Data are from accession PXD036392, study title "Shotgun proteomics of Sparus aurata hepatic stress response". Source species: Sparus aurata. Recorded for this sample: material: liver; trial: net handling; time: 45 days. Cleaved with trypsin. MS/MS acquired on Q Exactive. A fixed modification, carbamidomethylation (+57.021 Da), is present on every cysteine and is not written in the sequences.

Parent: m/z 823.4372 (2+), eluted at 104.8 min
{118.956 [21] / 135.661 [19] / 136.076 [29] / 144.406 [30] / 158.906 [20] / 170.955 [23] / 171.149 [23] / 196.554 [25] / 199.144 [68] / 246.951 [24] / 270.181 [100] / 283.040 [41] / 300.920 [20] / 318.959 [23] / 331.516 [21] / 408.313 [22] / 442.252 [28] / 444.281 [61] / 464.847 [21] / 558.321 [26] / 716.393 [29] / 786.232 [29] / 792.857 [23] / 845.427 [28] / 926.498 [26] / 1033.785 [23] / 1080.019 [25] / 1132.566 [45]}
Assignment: VVAIMTWEGTNPSLK
Reliability: confident
Modifications: none | Molecular formula: C74H120N18O22S | Matched intensity: 43% | Bonds covered: 7 of 14 | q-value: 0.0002 | Protein: N-acyl-aliphatic-L-amino acid amidohydrolase (ACY1, A0A671YCV1) | Protein's organism: Sparus aurata | Residues whose order the peaks leave open: I4-M5, T6-W7, G9-T10, P12-K15
Assignments:
{118.956 [21] (unassigned) / 135.661 [19] (unassigned) / 136.076 [29] (unassigned) / 144.406 [30] (unassigned) / 158.906 [20] (unassigned) / 170.955 [23] (unassigned) / 171.149 [23] (a(2)) / 196.554 [25] (unassigned) / 199.144 [68] (b(2)) / 246.951 [24] (unassigned) / 270.181 [100] (b(3)) / 283.040 [41] (unassigned) / 300.920 [20] (unassigned) / 318.959 [23] (unassigned) / 331.516 [21] (unassigned) / 408.313 [22] (unassigned) / 442.252 [28] (unassigned) / 444.281 [61] (y(4)) / 464.847 [21] (unassigned) / 558.321 [26] (y(5)) / 716.393 [29] (y(7)) / 786.232 [29] (unassigned) / 792.857 [23] (unassigned) / 845.427 [28] (y(8)) / 926.498 [26] (unassigned) / 1033.785 [23] (unassigned) / 1080.019 [25] (unassigned) / 1132.566 [45] (y(10))}